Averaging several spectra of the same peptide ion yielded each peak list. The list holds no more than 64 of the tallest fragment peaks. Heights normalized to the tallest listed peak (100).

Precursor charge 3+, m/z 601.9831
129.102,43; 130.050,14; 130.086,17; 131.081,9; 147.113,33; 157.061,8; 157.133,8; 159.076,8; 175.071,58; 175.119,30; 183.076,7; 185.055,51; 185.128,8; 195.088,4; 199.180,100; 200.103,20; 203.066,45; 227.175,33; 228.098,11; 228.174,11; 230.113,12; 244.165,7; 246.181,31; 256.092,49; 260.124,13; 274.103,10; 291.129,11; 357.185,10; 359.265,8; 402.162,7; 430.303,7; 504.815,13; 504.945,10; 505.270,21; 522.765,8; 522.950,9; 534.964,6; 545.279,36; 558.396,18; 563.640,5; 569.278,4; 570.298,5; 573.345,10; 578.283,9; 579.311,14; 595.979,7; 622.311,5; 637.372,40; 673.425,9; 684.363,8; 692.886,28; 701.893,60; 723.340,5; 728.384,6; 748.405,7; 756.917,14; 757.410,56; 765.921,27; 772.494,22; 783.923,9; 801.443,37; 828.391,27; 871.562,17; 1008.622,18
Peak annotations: 147.11 y_1 +K; 246.18 y_2 +V; 359.27 y_3 +I; 430.30 y_4 +A; 558.40 y_5 +K; 673.43 y_6 +D; 772.49 y_7 +V; 871.56 y_8 +V; 1008.62 y_9 +H; 504.82 y_9(2+); 573.35 y_10(2+) +H; 637.37 y_12(2+) +AG; 701.89 y_13(2+) +E; 765.92 y_14(2+) +Q; 801.44 y_15(2+) +A; 563.64 y_16(3+) +S; 203.07 b_2 +DS; 274.10 b_3 +A; 402.16 b_4 +Q; 723.34 b_14(2+); 129.10 y_1-H2O; 130.09 y_1-NH3; 228.17 y_2-H2O; 692.89 y_13-H2O(2+); 756.92 y_14-H2O(2+); 757.41 y_14-NH3(2+); 185.06 b_2-H2O; 256.09 b_3-H2O; 175.07 a_2; 595.98 prec-H2O(3+); 131.08 internal-SA-CO; 157.13 internal-AI-CO; 159.08 internal-SA; 185.13 internal-AI; 195.09 internal-GH; 200.10 internal-AQ
Likeliest peptide: DSAQEAGHHVVDKAIVK, 99%
Modifications: none; Elemental formula: C77H126N24O26; Calculated mass: 1802.9275 Da; Intensity explained: 65%; Protein's organism: Escherichia coli

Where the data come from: Sample source (organism): Escherichia coli. Fragment ions were generated by HCD.